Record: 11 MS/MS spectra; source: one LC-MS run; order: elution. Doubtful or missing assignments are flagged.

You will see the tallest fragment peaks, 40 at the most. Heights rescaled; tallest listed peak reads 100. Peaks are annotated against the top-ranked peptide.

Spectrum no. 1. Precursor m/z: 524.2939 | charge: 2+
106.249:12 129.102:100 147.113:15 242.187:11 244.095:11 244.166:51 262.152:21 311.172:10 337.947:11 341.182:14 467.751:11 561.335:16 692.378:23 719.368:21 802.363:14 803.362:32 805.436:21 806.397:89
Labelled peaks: none made
Proposed peptide: unknown

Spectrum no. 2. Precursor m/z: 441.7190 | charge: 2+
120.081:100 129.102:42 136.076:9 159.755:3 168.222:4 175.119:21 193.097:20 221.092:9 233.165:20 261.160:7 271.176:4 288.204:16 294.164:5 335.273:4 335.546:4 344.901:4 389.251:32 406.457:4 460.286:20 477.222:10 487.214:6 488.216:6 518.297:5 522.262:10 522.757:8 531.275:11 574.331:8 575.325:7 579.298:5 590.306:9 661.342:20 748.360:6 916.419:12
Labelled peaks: y1 +R (175.12), y2 +L (288.20), y3 +T (389.25), y2-NH3 (271.18), Y immonium (136.08)
Proposed peptide: NEYSTLR [very low, 25%]

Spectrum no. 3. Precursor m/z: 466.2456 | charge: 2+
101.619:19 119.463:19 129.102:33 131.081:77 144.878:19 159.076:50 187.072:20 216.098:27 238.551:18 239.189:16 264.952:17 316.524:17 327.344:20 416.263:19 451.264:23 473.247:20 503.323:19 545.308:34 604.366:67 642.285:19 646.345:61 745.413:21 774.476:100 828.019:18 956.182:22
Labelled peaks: y4 (416.26), y5 +E (545.31), y6 +T (646.35), y7 +V (745.41), b2 +AD (187.07), a2 (159.08)
Proposed peptide: ADVTEALGR [fairly high, 90%]
Precursor error: -0.4 ppm | Cleavages seen: 4 of 8 | From protein: Molybdopterin molybdenumtransferase (CPZ25_000540, A0A4P9C5L7)

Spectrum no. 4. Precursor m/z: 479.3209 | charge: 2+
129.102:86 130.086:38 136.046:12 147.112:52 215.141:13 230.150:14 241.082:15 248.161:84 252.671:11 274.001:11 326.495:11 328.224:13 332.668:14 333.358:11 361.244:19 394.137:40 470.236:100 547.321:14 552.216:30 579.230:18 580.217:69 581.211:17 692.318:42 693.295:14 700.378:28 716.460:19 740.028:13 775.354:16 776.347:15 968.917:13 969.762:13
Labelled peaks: none made
Proposed peptide: no reliable match

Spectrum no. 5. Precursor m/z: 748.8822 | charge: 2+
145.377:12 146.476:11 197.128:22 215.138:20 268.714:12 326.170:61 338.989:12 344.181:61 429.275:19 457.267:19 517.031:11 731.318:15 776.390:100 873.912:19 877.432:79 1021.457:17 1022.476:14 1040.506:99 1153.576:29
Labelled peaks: none made
Proposed peptide: no confident match

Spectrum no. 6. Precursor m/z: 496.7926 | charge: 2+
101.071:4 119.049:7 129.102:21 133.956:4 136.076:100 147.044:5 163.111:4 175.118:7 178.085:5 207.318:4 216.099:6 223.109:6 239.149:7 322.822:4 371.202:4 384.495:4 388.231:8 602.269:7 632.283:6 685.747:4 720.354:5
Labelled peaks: none made
Proposed peptide: no peptide assigned

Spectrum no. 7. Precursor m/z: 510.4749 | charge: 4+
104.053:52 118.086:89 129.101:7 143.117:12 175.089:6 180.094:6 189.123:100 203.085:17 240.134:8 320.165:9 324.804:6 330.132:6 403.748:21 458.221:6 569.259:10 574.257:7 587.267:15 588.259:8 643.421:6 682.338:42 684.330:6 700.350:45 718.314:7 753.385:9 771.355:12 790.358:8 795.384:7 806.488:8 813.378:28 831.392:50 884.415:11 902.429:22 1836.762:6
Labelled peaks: none made
Proposed peptide: no confident match

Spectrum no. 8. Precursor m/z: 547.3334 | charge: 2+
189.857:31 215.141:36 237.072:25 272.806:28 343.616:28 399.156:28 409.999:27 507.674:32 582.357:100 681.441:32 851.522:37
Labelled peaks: y5 (582.36), y6 +V (681.44), y8 +GI (851.52), a2 (215.14)
Proposed peptide: EIGIVPPLQK [fairly high, 85%]
Precursor error: -1.9 ppm | Cleavages seen: 3 of 9 | From protein: Deoxyribose-phosphate aldolase (deoC, A0A4P9C862)

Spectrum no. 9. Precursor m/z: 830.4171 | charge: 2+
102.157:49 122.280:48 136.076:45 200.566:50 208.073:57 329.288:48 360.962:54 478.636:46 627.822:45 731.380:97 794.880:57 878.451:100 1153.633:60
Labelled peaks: y6 (731.38), y7 +F (878.45), y9 +FK (1153.63), Y immonium (136.08)
Proposed peptide: AYGNTFKFPMNITR [low, 60%]

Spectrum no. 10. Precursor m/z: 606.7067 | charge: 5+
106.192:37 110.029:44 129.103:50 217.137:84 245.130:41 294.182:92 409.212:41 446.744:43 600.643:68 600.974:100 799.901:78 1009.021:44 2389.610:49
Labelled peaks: y2 +FK (294.18), y3 +D (409.21), y8++ (446.74), y14++ (799.90), b2 +ML (245.13), y1-H2O (129.10), a2 (217.14)
Proposed peptide: MLQQGTKAPDFTLPDKDNHPVSLSDFK [low, 60%]

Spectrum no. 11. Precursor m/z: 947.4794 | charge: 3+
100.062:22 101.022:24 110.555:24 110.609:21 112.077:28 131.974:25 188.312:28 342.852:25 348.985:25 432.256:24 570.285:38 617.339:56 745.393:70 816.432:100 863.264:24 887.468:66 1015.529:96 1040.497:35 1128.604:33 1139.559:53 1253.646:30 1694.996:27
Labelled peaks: none made
Proposed peptide: unidentified

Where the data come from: Source species: Eubacterium maltosivorans. Cell pellets were sonicated, reduced (DTT), denatured (urea), alkylated (acrylamide), cleaned up by PAC on speedbeads, trypsin-digested overnight; peptides analysed by nanoLC-MS/MS on an Orbitrap Exploris 480. Sample conditions: material: cells; medium: basal medium with 2.5 g/L peptone and 2.5 g/L yeast extract; treatment: betaine; dose: 20 mM; time: late exponential phase. Digestion of the proteins employed trypsin. Note that the data were acquired on Orbitrap Exploris 480 with HCD fragmentation.